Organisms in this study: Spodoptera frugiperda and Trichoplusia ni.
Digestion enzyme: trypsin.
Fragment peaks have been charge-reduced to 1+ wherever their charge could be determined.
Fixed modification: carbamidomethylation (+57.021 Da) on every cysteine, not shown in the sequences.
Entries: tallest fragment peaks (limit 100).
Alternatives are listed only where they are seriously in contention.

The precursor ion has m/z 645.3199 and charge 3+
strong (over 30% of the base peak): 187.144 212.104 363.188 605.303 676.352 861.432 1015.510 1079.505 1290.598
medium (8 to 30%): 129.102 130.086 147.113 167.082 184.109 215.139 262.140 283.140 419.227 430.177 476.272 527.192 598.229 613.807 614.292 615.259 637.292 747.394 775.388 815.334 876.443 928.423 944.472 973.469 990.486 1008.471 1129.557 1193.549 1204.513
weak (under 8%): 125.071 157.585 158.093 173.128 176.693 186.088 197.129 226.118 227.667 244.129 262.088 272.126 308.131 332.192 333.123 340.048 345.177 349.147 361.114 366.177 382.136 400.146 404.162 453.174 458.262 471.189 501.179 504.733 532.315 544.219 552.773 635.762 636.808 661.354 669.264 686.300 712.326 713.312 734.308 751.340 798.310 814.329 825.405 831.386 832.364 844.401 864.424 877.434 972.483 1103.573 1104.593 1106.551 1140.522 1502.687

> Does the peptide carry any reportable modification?
No modification to report.

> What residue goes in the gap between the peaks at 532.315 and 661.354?
Difference 129.039, in line with glutamate (E) (residue mass 129.043).

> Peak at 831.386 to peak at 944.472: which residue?
Peak-to-peak difference 113.086; matches leucine or isoleucine (L/I), residue mass 113.084.

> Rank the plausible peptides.
TIEGSGSAQINTNELSGGAK
Confidence in the match: very strong, 99%
Runners-up: none

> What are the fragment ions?
129.10 is y1-H2O, 130.09 is y1-NH3, 147.11 is y1, 187.14 is a2, 197.13 is b2-H2O, 215.14 is b2, 332.19 is y4, 419.23 is y5, 532.32 is y6, 661.35 is y7, 775.39 is y8, 831.39 is b9, 876.44 is y9, 944.47 is b10, 972.48 is y10-H2O, 973.47 is y10-NH3, 990.49 is y10, 1103.57 is y11

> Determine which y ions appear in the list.
y1, y4, y5, y6, y7, y8, y9, y10 and y11.